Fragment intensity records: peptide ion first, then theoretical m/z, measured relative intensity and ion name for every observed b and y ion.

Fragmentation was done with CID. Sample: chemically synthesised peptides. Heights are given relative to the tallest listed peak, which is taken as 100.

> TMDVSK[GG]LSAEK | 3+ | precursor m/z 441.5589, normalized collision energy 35
147.113 3 y1
233.095 10 b2
274.158 1 y5^2
276.155 4 y2
347.193 7 y3
348.122 9 b3
388.684 2 b6^2
395.227 6 y6^2
434.225 22 y4
447.191 2 b4
488.277 10 y8^2
488.742 8 b8^2
524.261 2 b9^2
534.223 3 b5
545.791 100 y9^2
547.309 22 y5
588.782 2 b10^2
611.311 13 y10^2
776.361 1 b6
876.479 3 y7

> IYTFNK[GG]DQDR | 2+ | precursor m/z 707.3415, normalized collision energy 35
277.155 7 b2
290.146 5 y2
378.202 10 b3
388.188 1 y5^2
418.204 13 y3
445.210 9 y6^2
518.744 7 y7^2
525.271 1 b4
533.231 25 y4
569.268 100 y8^2
620.286 1 b9^2
639.314 4 b5
650.799 62 y9^2
775.369 15 y5
881.452 11 b6
889.412 32 y6
996.479 6 b7
1036.481 23 y7
1124.537 4 b8
1137.528 33 y8
1239.564 5 b9

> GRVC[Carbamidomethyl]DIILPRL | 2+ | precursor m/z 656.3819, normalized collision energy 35
385.256 16 y3
498.340 16 y4
588.256 100 b5
590.835 39 b10^2
611.424 41 y5
627.871 68 y10^2
701.340 7 b6
724.508 91 y6
814.424 11 b7
839.535 7 y7
927.508 30 b8
999.566 5 y8
1098.634 9 y9

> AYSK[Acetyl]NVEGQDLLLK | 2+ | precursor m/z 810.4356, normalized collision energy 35
260.197 6 y2
373.281 10 y3
486.365 7 y4
492.245 1 b4
601.392 15 y5
606.288 6 b5
624.299 1 b11^2
649.869 12 y11^2
680.841 1 b12^2
693.385 38 y12^2
705.357 25 b6
729.451 6 y6
774.917 4 y13^2
786.472 55 y7
834.399 9 b7
891.421 2 b8
915.515 100 y8
1014.583 30 y9
1019.479 7 b9
1128.626 52 y10
1134.506 6 b10
1247.590 8 b11
1298.731 4 y11
1360.674 14 b12
1385.763 6 y12
1473.758 15 b13

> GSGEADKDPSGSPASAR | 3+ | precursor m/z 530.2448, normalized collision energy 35
175.119 2 y1
251.143 62 y5^2
294.659 8 y6^2
323.146 2 b7^2
331.125 8 b4
333.188 6 y3
380.659 2 b8^2
402.162 8 b5
404.225 10 y4
415.212 22 y9^2
429.185 8 b9^2
472.701 38 b10^2
501.278 100 y5
517.189 8 b6
536.773 4 y11^2
544.728 80 b12^2
588.310 6 y6
593.255 4 b13^2
594.286 20 y12^2
628.773 4 b14^2
629.805 22 y13^2
645.331 20 y7
672.289 4 b15^2
694.326 8 y14^2
707.808 4 b16^2
722.837 10 y15^2
732.363 10 y8
760.311 18 b8
829.416 2 y9
944.443 6 y10
1001.417 4 b11
1088.449 18 b12

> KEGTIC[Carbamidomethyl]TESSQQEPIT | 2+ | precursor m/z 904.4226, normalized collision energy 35
330.202 22 y3
416.214 1 b4
459.245 4 y4
529.298 8 b5
587.304 3 y5
675.304 1 b12^2
689.329 10 b6
715.362 3 y6
739.825 12 b13^2
788.351 18 b14^2
790.376 12 b7
802.394 4 y7
844.893 51 b15^2
889.426 8 y8
919.419 13 b8
1006.451 9 b9
1018.469 4 y9
1093.483 6 b10
1119.516 5 y10
1221.542 12 b11
1279.547 10 y11
1349.600 17 b12
1392.631 2 y12
1478.643 100 b13
1550.700 2 y14

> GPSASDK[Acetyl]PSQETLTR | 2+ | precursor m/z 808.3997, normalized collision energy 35
276.167 2 y2
313.151 1 b4
389.251 2 y3
400.183 1 b5
490.298 7 y4
515.210 6 b6
551.299 2 y9^2
619.341 6 y5
652.328 1 y11^2
685.315 17 b7
687.847 3 y12^2
731.363 1 y13^2
747.400 2 y6
779.889 1 y14^2
782.368 1 b8
834.432 4 y7
931.484 100 y8
997.458 2 b10
1101.590 26 y9
1126.501 3 b11
1216.617 12 y10
1227.549 1 b12
1303.649 15 y11
1340.633 2 b13
1374.686 2 y12
1441.681 1 b14
1461.718 2 y13